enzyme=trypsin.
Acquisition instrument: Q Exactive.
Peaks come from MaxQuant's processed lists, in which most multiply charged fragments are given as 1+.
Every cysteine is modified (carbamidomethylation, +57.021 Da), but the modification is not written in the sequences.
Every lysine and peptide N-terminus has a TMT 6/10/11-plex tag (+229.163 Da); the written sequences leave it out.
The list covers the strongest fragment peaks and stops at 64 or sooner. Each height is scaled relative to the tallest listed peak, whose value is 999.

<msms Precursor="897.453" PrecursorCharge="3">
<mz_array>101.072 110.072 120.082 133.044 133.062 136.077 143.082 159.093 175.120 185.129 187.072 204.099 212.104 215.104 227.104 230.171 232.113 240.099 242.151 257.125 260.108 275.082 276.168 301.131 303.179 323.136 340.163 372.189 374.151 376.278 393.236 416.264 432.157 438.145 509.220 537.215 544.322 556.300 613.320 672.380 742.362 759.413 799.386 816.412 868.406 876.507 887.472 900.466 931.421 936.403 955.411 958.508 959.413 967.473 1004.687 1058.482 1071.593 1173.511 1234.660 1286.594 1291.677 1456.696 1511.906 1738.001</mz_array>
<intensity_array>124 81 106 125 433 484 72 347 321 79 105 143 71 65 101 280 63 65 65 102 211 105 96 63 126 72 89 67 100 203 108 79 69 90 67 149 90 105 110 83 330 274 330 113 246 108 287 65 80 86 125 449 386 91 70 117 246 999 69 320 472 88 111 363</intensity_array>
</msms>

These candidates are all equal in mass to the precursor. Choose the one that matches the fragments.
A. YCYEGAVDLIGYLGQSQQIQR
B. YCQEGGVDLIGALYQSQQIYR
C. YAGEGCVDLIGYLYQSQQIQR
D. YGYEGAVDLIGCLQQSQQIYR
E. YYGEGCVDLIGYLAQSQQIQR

E
Per candidate, the matched b and y ions number 8 for A, 2 for B, 8 for C, 5 for D and 21 for E.

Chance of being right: 99%
Interpreted peaks:
m/z 101.072: immonium Q
m/z 133.044: immonium C(cam)
m/z 136.077: immonium Y
m/z 175.120: y1+
m/z 185.129: int LA
m/z 187.072: int GE
m/z 215.104: int VD
m/z 230.171: cleaved tag
m/z 232.113: int CV-CO
m/z 242.151: int QI
m/z 257.125: int QQ
m/z 260.108: int CV
m/z 303.179: y2+
m/z 393.236: b1+
m/z 416.264: y3+
m/z 432.157: int GCVD
m/z 544.322: y4+
m/z 556.300: b2+
m/z 613.320: b3+
m/z 672.380: y5+
m/z 742.362: b4+
m/z 759.413: y6+
m/z 799.386: b5+
m/z 887.472: y7+
m/z 931.421: a6+
m/z 958.508: y8+
m/z 959.413: b6+
m/z 1058.482: b7+
m/z 1071.593: y9+
m/z 1173.511: b8+
m/z 1234.660: y10+
m/z 1286.594: b9+
m/z 1291.677: y11+
m/z 1456.696: b11+